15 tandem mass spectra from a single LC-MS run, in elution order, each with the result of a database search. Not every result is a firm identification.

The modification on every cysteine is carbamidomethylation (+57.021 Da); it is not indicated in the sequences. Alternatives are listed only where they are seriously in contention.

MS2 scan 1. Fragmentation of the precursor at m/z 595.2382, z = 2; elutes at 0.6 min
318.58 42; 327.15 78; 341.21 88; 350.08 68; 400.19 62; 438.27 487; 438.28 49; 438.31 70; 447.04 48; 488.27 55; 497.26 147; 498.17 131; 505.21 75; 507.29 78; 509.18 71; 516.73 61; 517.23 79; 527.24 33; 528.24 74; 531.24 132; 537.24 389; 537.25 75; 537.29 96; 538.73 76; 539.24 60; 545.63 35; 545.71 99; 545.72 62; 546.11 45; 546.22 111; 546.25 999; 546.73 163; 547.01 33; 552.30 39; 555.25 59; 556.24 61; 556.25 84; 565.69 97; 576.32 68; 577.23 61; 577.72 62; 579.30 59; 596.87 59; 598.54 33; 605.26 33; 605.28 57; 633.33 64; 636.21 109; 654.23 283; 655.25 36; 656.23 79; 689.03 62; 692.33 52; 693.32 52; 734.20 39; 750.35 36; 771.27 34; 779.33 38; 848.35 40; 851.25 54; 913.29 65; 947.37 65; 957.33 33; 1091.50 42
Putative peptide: S[+79.9663]RSSSS[+79.9663]PPPK, probability 45%; SRS[+79.9663]SSS[+79.9663]PPPK, probability 40%; SRSS[+79.9663]SS[+79.9663]PPPK, probability 10%
Marked peaks, assuming the first: 341.21 y3 | 400.19 b4-H3PO4 | 438.27 y4 | 498.17 b4 | 507.29 y5-H3PO4 | 546.25 precursor-H3PO4++ | 605.28 y5 | 654.23 b6-H3PO4 | 734.20 b6-H2O | 779.33 y7 | 848.35 y8-H2O

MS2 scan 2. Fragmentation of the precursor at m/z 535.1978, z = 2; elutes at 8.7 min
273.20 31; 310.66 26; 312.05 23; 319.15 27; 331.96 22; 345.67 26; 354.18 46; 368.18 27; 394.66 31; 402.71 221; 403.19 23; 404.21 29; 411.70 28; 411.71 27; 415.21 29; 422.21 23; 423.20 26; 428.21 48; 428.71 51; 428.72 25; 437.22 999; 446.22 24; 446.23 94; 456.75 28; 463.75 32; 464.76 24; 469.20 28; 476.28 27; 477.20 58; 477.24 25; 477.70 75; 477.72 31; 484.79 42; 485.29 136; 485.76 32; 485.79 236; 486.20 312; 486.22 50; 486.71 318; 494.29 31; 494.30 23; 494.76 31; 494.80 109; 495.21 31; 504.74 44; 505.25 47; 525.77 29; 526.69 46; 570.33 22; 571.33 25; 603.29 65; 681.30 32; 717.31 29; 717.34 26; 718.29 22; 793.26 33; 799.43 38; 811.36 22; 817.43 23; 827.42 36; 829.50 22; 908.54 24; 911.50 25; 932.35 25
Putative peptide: S[+79.9663]PSYGRS[+79.9663]R, probability 80%; S[+79.9663]PS[+79.9663]YGRSR, probability 5%
Marked peaks, assuming the first: 310.66 y5-H3PO4++ | 354.18 y6-H3PO4++ | 394.66 y6-NH3++ | 402.71 y7-H3PO4++ | 486.20 precursor-H3PO4++ | 486.71 precursor-H3PO4++ 13C | 526.69 precursor-NH3++ | 718.29 y5

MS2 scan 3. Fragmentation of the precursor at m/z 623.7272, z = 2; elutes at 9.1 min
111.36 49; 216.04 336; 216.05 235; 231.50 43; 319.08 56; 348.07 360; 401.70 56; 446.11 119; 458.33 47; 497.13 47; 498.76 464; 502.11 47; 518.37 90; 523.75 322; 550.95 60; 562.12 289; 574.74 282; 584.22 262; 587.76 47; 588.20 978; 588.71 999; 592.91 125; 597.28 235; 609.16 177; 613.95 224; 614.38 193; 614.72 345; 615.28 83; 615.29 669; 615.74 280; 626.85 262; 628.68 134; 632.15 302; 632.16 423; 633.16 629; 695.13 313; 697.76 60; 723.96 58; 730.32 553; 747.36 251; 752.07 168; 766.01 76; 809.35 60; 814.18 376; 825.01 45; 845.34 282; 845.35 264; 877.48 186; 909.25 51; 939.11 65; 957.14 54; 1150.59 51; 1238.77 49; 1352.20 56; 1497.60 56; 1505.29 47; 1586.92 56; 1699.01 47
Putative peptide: ASY[+79.9663]DDPY[+79.9663]KK, probability 95%
Marked peaks: 216.04 Y(ph) immonium | 574.74 precursor-H3PO4++ | 584.22 internal DPY[+79.9663]K | 588.20 y8++ | 588.71 y8++ 13C | 597.28 y4-H2O | 614.72 precursor-H2O++ | 615.29 y4 | 632.16 b5 | 730.32 y5 | 845.35 y6

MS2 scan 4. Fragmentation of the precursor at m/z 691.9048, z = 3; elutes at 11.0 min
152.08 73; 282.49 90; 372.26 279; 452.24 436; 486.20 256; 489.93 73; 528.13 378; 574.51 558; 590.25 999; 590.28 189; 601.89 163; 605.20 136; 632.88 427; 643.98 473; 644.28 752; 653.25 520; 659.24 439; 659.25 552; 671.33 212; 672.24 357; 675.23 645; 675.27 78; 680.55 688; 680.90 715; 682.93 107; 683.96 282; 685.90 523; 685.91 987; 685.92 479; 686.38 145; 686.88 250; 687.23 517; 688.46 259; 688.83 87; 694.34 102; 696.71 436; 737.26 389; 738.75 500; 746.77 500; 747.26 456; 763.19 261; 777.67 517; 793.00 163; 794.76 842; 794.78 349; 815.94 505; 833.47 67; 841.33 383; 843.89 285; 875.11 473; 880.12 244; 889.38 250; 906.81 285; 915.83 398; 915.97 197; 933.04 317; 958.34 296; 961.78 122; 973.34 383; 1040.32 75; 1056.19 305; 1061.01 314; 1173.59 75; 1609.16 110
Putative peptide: QDNQNDDSEEHDDGGY[+79.9663]R, probability 45%; QDNQNDDS[+79.9663]EEHDDGGYR, probability 15%
Marked peaks, assuming the first: 486.20 b4 | 659.25 precursor-H3PO4+++ | 685.90 precursor-H2O+++ | 794.76 y13++ | 906.81 y15-H2O++ | 915.83 y15++ | 973.34 y16++

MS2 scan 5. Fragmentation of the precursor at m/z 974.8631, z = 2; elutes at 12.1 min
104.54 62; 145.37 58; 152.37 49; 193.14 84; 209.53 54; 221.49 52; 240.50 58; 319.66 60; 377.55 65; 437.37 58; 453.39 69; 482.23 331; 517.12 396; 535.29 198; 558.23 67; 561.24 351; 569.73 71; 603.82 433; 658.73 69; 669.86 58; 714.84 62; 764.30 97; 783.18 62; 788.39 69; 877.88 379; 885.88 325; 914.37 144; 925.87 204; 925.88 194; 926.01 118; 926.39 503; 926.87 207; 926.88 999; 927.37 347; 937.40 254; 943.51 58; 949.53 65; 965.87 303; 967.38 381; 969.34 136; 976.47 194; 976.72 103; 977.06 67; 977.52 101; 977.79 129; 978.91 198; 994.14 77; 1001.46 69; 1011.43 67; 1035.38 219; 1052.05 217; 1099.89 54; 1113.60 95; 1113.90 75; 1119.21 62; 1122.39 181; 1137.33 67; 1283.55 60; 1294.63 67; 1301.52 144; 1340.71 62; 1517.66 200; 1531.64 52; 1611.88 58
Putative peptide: HKSES[+79.9663]PCESPY[+79.9663]PNEK, probability 80%; HKS[+79.9663]ESPCESPY[+79.9663]PNEK, probability 10%
Marked peaks, assuming the first: 482.23 b4 | 561.24 b10-H3PO4++ | 914.37 y7 | 925.88 precursor-H3PO4++ | 937.40 b8-H3PO4 | 965.87 precursor-H2O++ | 1035.38 b8 | 1122.39 b9

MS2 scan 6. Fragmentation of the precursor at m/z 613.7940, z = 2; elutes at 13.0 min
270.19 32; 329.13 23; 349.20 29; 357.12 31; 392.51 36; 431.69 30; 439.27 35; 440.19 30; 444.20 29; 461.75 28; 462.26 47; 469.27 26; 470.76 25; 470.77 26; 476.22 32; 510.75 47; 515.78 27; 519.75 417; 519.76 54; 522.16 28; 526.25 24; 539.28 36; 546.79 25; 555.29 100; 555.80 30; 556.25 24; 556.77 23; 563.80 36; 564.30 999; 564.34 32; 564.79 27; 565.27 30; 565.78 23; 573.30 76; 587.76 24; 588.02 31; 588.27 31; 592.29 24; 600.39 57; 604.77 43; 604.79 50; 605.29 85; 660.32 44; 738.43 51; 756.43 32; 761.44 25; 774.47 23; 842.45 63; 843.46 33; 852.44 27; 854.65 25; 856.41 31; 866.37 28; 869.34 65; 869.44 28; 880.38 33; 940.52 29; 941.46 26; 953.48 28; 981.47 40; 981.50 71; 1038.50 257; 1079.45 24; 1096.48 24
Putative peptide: STPSSS[+79.9663]PSLRK, probability 40%; STPSS[+79.9663]SPSLRK, probability 35%; STPS[+79.9663]SSPSLRK, probability 15%
Marked peaks, assuming the first: 470.77 y9-H3PO4++ | 510.75 y9-H2O++ | 519.75 y9++ | 600.39 y5 | 604.79 precursor-H2O++ | 605.29 precursor-NH3++ | 756.43 y7-H3PO4 | 843.46 y8-H3PO4 | 940.52 y9-H3PO4 | 941.46 y8 | 1038.50 y9

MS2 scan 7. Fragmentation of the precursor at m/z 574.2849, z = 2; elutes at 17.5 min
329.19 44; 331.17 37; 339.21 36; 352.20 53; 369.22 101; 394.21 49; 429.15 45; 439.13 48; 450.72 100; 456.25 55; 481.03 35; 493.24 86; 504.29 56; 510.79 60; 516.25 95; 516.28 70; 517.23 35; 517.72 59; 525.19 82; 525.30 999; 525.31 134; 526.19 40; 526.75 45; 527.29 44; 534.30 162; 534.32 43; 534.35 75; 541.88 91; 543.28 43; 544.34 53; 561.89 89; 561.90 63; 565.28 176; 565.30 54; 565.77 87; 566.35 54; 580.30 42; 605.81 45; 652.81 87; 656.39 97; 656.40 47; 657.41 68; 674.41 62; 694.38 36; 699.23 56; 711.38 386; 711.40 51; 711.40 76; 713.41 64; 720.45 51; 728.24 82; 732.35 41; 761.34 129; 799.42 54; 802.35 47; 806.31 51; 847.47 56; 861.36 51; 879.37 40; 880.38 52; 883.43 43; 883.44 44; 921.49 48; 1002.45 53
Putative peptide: RLS[+79.9663]PSASPPR, probability 90%
Marked peaks: 339.21 b3-H3PO4 | 352.20 y3-NH3 | 369.22 y3 | 456.25 y4 | 525.30 precursor-H3PO4++ | 527.29 y5 | 565.28 precursor-H2O++ | 565.77 precursor-NH3++ | 711.38 y7 | 761.34 b7-H2O | 861.36 y8-NH3

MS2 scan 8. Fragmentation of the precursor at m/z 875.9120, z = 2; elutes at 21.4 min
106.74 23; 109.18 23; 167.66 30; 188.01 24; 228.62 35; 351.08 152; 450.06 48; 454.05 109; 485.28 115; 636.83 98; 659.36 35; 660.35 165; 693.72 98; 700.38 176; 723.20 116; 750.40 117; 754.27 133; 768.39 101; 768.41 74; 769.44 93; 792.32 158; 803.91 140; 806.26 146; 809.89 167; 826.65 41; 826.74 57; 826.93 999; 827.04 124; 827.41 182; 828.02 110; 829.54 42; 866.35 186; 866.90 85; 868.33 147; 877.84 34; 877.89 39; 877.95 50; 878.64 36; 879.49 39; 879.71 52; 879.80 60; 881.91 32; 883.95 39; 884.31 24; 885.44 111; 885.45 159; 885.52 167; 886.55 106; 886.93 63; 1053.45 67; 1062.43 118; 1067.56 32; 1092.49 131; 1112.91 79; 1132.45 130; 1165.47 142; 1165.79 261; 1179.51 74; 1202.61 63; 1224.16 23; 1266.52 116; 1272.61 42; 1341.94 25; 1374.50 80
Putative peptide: RVTNDIS[+79.9663]PESSPGVGR, probability 90%
Marked peaks: 485.28 y5 | 659.36 y7 | 768.41 b7-H3PO4 | 826.93 precursor-H3PO4++ | 866.90 precursor-H2O++ | 885.44 y9 | 1067.56 y11-H3PO4 | 1092.49 b9 | 1179.51 b10 | 1266.52 b11

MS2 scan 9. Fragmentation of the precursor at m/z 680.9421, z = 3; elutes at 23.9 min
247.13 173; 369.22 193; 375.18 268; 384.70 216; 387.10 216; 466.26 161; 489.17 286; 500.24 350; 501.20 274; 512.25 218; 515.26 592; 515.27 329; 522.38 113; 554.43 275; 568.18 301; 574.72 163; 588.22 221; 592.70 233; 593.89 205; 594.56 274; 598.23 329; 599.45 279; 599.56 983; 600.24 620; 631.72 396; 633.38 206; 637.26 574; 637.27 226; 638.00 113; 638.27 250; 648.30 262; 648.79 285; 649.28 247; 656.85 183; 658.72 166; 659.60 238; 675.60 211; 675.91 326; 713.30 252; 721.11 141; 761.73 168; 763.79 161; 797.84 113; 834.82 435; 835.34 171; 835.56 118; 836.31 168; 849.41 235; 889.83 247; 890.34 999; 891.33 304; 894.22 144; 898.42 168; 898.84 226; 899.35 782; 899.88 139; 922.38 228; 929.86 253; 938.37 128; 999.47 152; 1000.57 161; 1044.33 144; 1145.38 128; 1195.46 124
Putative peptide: MLQY[+79.9663]ECHPQVCPAGDR, probability 90%
Marked peaks: 500.24 y9++ | 515.26 y5 | 599.56 y14+++ | 648.79 y11++ | 713.30 y12++ | 763.79 b11++ | 834.82 y13++ | 889.83 y14-H2O++ | 890.34 y14-NH3++ | 898.84 y14++ | 999.47 y9

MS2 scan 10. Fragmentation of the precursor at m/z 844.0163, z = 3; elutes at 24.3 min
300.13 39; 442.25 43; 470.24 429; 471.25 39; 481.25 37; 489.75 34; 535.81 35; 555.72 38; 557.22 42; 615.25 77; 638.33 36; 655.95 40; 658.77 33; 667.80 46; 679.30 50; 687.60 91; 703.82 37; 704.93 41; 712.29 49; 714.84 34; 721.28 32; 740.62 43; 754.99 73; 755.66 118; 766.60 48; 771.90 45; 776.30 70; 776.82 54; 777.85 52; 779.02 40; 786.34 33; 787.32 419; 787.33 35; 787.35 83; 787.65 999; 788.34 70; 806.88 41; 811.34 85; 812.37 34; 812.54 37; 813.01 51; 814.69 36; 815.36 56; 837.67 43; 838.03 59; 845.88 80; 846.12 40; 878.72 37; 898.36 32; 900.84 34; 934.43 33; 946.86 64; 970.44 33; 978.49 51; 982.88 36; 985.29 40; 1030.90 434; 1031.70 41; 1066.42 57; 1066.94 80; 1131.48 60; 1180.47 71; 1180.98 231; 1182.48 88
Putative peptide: AVPMAPAPAS[+79.9663]PGSSNDSSARS[+79.9663]QER, probability 30%; AVPMAPAPAS[+79.9663]PGSSNDS[+79.9663]SARSQER, probability 20%; AVPMAPAPAS[+79.9663]PGSSNDSS[+79.9663]ARSQER, probability 20%; AVPMAPAPASPGS[+79.9663]SNDSSARS[+79.9663]QER, probability 5%
Marked peaks, assuming the first: 300.13 internal PMA | 470.24 b5 | 615.25 y10++ | 638.33 b7 | 658.77 y11++ | 946.86 y17++ | 1030.90 y19++ | 1066.42 y20++ | 1131.48 y22-H3PO4++ | 1180.47 y22++

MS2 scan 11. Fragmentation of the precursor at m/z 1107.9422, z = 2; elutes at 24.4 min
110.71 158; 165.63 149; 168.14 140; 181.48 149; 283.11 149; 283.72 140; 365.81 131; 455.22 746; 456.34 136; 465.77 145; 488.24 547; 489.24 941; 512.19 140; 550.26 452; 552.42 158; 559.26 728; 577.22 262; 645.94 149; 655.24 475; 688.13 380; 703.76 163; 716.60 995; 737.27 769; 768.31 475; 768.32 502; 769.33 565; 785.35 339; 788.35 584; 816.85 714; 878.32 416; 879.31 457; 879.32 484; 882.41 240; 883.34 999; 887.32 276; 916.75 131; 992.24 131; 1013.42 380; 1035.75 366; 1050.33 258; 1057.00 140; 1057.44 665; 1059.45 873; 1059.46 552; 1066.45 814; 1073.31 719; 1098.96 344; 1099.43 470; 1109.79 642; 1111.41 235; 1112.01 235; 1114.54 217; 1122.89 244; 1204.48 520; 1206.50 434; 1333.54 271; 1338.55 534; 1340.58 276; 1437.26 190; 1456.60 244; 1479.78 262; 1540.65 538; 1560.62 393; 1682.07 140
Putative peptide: ETCVSGEDPTQGADLS[+79.9663]PDEK, probability 90%
Marked peaks: 488.24 y4 | 577.22 b5 | 655.24 y5 | 768.32 y6 | 878.32 b8 | 883.34 y7 | 1099.43 precursor-NH3++ | 1204.48 b11 | 1540.65 y15-H3PO4

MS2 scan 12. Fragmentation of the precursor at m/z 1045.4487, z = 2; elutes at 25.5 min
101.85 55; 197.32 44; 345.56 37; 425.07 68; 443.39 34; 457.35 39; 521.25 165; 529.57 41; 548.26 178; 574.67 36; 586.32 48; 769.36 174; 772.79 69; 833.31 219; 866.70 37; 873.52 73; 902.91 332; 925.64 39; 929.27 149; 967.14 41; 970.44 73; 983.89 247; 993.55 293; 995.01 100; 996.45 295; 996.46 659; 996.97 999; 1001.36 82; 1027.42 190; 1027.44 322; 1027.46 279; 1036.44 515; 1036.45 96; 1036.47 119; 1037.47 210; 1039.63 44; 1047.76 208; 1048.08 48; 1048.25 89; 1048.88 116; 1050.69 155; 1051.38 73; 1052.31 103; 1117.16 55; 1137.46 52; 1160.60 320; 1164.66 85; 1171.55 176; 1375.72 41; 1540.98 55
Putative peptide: S[+79.9663]TPSHGSVSSLNSTGSLS[+79.9663]PK, probability 25%; S[+79.9663]TPSHGSVSSLNSTGS[+79.9663]LSPK, probability 10%
Marked peaks, assuming the first: 833.31 b8 | 902.91 y18-NH3++ | 970.44 y9 | 996.45 precursor-H3PO4++ | 1036.44 precursor-H2O++

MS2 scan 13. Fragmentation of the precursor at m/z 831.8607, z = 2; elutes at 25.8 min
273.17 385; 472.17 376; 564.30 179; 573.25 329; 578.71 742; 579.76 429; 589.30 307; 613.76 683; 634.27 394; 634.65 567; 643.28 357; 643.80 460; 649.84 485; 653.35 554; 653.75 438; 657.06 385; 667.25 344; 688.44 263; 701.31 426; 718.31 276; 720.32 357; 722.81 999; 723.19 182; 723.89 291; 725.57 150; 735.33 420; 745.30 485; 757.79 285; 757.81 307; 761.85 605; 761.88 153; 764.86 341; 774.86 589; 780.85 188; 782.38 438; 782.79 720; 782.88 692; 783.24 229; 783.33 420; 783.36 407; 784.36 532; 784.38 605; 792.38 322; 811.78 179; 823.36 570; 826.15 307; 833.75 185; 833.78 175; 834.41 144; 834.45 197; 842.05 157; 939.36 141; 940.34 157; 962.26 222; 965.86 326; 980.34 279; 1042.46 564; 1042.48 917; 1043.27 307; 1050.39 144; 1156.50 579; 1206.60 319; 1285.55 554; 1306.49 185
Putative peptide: YVDENPLY[+79.9663]EERR, probability 90%
Marked peaks: 589.30 y4 | 634.27 y9-H2O++ | 643.28 y9++ | 718.31 b6 | 782.88 precursor-H3PO4++ | 1042.46 y7 | 1156.50 y8 | 1285.55 y9

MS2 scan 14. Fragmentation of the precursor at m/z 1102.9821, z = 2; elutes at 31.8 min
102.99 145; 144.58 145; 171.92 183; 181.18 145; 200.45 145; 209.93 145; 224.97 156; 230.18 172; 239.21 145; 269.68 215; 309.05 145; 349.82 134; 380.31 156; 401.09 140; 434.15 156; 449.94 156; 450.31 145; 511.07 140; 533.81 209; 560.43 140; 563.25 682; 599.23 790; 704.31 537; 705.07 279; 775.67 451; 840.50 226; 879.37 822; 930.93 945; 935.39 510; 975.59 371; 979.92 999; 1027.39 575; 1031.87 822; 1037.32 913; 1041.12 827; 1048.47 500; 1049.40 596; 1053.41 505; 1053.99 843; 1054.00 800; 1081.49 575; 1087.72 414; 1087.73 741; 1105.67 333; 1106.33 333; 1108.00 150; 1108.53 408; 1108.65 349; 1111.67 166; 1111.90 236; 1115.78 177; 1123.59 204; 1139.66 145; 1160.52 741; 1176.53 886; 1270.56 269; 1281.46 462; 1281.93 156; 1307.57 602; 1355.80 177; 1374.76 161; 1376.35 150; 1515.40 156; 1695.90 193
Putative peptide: APEEGDAEVMQLGSSS[+79.9663]PPPAR, probability 60%; APEEGDAEVMQLGSS[+79.9663]SPPPAR, probability 20%; APEEGDAEVMQLGS[+79.9663]SSPPPAR, probability 10%
Marked peaks, assuming the first: 599.23 b6 | 704.31 y6 | 935.39 y9 | 1048.47 y10 | 1053.99 precursor-H3PO4++ | 1176.53 y11 | 1270.56 b12 | 1307.57 y12

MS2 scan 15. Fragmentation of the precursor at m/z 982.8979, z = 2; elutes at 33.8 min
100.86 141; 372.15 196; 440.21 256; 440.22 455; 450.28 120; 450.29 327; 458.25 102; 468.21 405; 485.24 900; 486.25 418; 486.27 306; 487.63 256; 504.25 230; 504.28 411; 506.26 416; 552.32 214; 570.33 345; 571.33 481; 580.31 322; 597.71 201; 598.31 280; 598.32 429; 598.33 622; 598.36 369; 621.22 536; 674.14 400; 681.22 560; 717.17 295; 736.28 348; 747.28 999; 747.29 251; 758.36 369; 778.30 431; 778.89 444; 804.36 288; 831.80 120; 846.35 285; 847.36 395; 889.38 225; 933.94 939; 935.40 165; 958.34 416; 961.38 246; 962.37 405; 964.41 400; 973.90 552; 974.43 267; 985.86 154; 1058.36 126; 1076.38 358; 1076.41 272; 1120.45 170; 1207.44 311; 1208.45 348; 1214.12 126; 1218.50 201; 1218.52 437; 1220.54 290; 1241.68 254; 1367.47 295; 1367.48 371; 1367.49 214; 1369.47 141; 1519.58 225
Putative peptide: AGDQIICMDDVY[+79.9663]GGTNR, probability 99%
Marked peaks: 372.15 b4 | 468.21 b5-NH3 | 485.24 b5 | 486.25 y5-H2O | 504.25 y5 | 570.33 a6 | 580.31 b6-H2O | 598.32 b6 | 747.28 y6 | 758.36 b7 | 846.35 y7 | 889.38 b8 | 961.38 y8 | 973.90 precursor-H2O++ | 1076.41 y9 | 1207.44 y10 | 1208.45 y10 13C | 1218.52 b11 | 1367.47 y11

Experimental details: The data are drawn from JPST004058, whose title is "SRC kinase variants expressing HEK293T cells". Taxon: Homo sapiens. The proteins were cleaved with trypsin.